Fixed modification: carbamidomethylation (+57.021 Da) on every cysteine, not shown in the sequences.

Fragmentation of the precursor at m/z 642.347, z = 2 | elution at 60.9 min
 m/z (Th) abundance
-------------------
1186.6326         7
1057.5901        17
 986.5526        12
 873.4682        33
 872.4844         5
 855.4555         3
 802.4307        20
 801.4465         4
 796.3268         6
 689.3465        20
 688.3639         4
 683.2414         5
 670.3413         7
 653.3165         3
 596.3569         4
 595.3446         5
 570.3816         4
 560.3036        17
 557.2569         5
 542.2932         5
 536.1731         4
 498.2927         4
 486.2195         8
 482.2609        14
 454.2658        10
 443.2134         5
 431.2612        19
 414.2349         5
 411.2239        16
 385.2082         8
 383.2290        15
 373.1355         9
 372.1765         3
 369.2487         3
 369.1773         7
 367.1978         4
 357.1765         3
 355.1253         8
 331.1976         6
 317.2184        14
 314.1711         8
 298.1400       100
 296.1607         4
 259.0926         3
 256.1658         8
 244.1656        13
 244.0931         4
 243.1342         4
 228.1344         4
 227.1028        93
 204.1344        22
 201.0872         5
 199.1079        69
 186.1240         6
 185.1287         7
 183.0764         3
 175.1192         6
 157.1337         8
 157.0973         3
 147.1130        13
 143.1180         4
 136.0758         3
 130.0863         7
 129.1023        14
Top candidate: PEALAIEQ[Deamidated]NLGK
Estimated probability: 95%
Molecular formula: C56H94N14O20 | Monoisotopic mass: 1282.6769 Da | Share of listed intensity explained: 86% | Bond coverage: 11 of 11 | Organism: Homo sapiens | Observed mass: 1282.679 Da | Residues the ladder does not order: none
Peak assignments:
129.1023: y1-H2O+
130.0863: y1-NH3+
147.1130: y1+
157.1337: int. AL-CO
183.0764: int. EA-H2O
185.1287: int. AL
186.1240: y2-H2O+
199.1079: a2+
201.0872: int. EA
204.1344: y2+
227.1028: b2+
228.1344: int. NL
243.1342: int. IE
244.0931: int. Q[Deamidated]N
256.1658: int. ALA
259.0926: int. EQ[Deamidated]
296.1607: int. EAL-H2O
298.1400: b3+
314.1711: int. EAL
317.2184: y3+
355.1253: int. EQ[Deamidated]N-H2O
357.1765: int. Q[Deamidated]NL
369.2487: int. ALAI
372.1765: int. IEQ[Deamidated]
373.1355: int. EQ[Deamidated]N
383.2290: a4+
385.2082: int. EALA
411.2239: b4+
414.2349: y4-NH3+
431.2612: y4+
443.2134: int. AIEQ[Deamidated]
454.2658: a5+
482.2609: b5+
486.2195: int. IEQ[Deamidated]N
560.3036: y5+
595.3446: b6+
689.3465: y6+
802.4307: y7+
855.4555: y8-H2O+
873.4682: y8+
986.5526: y9+
1057.5901: y10+
1186.6326: y11+

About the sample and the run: The sample was prepared from Homo sapiens. The sample: clinical group: histologically normal; time: fetal; material: brain; extract: basic reversed-phase peptide fractionation; method: basic reversed-phase fractionation, LTQ Orbitrap Elite; fraction: 13. Ion dissociation was performed by HCD.